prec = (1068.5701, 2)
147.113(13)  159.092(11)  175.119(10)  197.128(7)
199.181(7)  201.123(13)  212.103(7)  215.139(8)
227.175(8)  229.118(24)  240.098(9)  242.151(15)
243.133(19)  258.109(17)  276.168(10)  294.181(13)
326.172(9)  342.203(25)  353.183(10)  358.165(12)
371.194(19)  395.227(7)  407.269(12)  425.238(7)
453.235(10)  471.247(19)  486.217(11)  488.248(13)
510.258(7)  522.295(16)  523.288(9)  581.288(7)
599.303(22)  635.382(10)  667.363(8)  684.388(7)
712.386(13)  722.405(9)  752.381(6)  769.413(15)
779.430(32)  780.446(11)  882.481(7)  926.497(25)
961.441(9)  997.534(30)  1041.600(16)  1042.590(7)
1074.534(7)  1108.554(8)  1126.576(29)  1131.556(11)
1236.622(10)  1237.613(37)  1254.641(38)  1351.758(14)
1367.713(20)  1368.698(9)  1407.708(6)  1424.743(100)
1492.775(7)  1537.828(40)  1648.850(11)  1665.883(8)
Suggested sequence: LDLEQLGIQEAFGSLDLFK, probability 0.99
Modified residues: none; Theoretical neutral mass: 2135.1150 Da; Matched intensity: 76%; Backbone bonds with an ion: 17 of 18
Fragment matches: 147.113 -> y1 | 294.181 -> y2 | 407.269 -> y3 | 522.295 -> y4 | 635.382 -> y5 | 722.405 -> y6 | 779.430 -> y7 | 926.497 -> y8 | 997.534 -> y9 | 1126.576 -> y10 | 1254.641 -> y11 | 1367.713 -> y12 | 1424.743 -> y13 | 1537.828 -> y14 | 1665.883 -> y15 | 229.118 -> b2 | 342.203 -> b3 | 471.247 -> b4 | 599.303 -> b5 | 712.386 -> b6 | 769.413 -> b7 | 1108.554 -> y10-H2O | 1236.622 -> y11-H2O | 1237.613 -> y11-NH3 | 1407.708 -> y13-NH3 | 1648.850 -> y15-NH3 | 453.235 -> b4-H2O | 581.288 -> b5-H2O | 752.381 -> b7-NH3 | 201.123 -> a2 | 684.388 -> a6 | 215.139 -> internal LE-CO | 240.098 -> internal EQ-H2O | 242.151 -> internal QL | 243.133 -> internal LE | 258.109 -> internal EQ | 353.183 -> internal LEQ-H2O | 371.194 -> internal LEQ | 486.217 -> internal DLEQ

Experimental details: This one is from Maribacter sp. MAR_2009_72. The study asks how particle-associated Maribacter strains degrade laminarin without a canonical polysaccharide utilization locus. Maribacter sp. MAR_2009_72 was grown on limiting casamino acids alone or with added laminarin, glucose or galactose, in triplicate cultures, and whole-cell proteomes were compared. Experimental condition: strain: MAR_2009_72 (DSM 29384); material: cells; medium: HaHa_100V with 0.3 g/L casamino acids; treatment: galactose; dose: 2 g/L; time: harvest at OD600 0.25. Cleavage enzyme: trypsin. How were the spectra acquired? On Q Exactive HF, using HCD.